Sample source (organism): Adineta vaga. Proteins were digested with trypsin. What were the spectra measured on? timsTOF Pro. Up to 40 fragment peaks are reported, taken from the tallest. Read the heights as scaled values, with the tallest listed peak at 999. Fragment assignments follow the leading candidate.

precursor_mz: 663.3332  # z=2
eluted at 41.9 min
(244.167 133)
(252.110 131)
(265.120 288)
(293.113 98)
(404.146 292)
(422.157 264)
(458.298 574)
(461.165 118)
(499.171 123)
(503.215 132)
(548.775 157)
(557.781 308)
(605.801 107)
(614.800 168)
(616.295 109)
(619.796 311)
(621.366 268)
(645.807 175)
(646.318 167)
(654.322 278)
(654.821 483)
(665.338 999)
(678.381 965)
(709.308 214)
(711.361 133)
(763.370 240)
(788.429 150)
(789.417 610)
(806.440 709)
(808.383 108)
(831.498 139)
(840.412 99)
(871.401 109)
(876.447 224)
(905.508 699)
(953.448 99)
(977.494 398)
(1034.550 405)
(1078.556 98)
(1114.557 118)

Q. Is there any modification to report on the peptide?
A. No, none.

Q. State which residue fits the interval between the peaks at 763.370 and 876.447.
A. Measured gap 113.077 versus residue mass 113.084: a match to leucine or isoleucine (L/I).

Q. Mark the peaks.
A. y2 +PK at 244.167, y5 +ENE at 616.295, y6 +F at 763.370, y7 +L at 876.447, y8 +T at 977.494, y9 +H at 1114.557, y9(2+) at 557.781, y10(2+) +N at 614.800, b8 at 953.448, y9-H2O(2+) at 548.775, y10-H2O(2+) at 605.801, precursor-H2O(2+) at 654.322, precursor-NH3(2+) at 654.821

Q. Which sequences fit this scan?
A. PNHTLFENEPK
Est. probability: 99%
Other candidates: none

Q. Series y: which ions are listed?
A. y2, y5, y6, y7, y8, y9 and y10.

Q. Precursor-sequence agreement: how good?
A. Using the theoretical m/z of 663.3279, one obtains an error of +8.1 ppm.